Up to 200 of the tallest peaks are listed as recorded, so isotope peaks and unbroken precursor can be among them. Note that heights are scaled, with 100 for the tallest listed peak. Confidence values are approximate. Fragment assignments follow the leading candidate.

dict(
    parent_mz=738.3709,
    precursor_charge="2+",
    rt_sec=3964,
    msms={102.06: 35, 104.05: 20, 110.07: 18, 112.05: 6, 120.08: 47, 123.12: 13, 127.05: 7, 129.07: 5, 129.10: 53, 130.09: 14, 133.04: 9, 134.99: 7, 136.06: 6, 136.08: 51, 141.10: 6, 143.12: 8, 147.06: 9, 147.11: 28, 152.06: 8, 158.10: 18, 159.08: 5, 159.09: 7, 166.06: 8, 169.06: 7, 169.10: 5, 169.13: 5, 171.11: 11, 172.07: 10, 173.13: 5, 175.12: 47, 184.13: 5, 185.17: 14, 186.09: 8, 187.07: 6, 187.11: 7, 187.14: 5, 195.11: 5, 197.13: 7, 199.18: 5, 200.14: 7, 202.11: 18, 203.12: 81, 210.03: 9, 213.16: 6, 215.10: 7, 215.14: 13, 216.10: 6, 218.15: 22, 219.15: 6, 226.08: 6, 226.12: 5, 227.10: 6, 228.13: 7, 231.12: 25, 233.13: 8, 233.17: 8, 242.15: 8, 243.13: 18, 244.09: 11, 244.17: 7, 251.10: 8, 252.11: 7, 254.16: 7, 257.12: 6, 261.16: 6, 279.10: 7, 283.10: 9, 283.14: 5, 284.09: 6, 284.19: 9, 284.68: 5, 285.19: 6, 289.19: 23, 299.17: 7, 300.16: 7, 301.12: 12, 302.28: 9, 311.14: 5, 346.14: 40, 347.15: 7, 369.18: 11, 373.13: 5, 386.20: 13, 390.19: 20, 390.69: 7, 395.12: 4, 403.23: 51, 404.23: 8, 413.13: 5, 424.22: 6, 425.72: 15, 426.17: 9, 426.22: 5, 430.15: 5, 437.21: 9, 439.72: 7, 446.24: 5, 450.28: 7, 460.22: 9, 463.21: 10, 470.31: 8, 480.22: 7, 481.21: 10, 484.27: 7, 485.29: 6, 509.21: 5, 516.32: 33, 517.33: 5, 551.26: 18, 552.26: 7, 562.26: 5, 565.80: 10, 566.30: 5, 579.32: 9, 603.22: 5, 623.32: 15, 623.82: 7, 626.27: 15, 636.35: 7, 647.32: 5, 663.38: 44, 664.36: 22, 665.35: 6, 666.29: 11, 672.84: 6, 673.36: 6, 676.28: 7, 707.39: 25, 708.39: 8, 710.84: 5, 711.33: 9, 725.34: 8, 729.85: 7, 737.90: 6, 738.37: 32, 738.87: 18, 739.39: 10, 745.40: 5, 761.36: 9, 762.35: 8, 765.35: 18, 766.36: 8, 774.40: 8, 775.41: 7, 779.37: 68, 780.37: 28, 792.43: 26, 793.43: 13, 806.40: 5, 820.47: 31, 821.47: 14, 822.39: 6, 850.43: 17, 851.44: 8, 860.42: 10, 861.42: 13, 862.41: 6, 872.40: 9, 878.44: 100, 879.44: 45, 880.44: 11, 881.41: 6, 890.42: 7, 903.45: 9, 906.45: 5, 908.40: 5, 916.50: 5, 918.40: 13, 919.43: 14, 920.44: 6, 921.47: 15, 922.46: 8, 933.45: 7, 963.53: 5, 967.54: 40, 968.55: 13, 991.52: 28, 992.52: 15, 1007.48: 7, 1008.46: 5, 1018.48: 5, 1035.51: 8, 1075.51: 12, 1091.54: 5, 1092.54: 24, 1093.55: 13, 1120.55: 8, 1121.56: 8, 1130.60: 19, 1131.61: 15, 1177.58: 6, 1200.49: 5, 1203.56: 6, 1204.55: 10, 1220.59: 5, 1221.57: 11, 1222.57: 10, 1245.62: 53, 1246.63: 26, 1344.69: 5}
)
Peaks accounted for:
| m/z | ion |
|---|---|
| 175.12 | y1 +R |
| 450.28 | y3 +FK |
| 579.32 | y4 +E |
| 707.39 | y5 +Q |
| 820.47 | y6 +L |
| 967.54 | y7 +F |
| 484.27 | y7^2 |
| 1130.60 | y8 +Y |
| 565.80 | y8^2 |
| 1245.62 | y9 +D |
| 623.32 | y9^2 |
| 1344.69 | y10 +V |
| 672.84 | y10^2 |
| 231.12 | b2 +MV |
| 346.14 | b3 +D |
| 509.21 | b4 +Y |
| 203.12 | a2 |
| 481.21 | a4 |
| 729.85 | p-NH3^2 |
| 738.37 | p^2 |
| 426.17 | int DYF |
| 102.06 | immonium E |
| 104.05 | immonium M |
| 120.08 | immonium F |
| 136.08 | immonium Y |
| 347.15 | b3 isotope |
| 566.30 | y8^2 isotope |
| 623.82 | y9^2 isotope |
| 708.39 | y5 isotope |
| 738.87 | p^2 isotope |
| 821.47 | y6 isotope |
| 1131.61 | y8 isotope |
| 1246.63 | y9 isotope |
Call: MVDYFLQEFKR (confidence 99%)
Modifications: none; Molecular formula: C69H102N16O18S; Backbone bonds with an ion: 9 of 10; From protein: Molecular chaperones HSP70/HSC70, HSP70 superfamily (HSP, D8LI58); Order taken from the database: F9-K10
Probable second peptide in the scan: LGEHNIDVLEGNEQFINAAK/3 at m/z 737.71, with y1 147.11, b2 171.11, y2 218.15, y3 289.19, b3 300.16, y4 403.23, b4 437.21, b5 551.26, y6 663.38, b7 779.37, b8 878.44, b9 991.52, b11 1177.58, y11 1220.59

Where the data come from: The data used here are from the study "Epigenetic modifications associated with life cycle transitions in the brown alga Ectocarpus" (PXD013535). The sample under study is from Ectocarpus siliculosus. Sample conditions: strain: Ec32; material: histones from isolated nuclei; extract: acid-extracted histones, SDS-PAGE gel band, protease digest. Protease for the digest: trypsin. MS instrument: Q Exactive HF-X | fragmentation: HCD.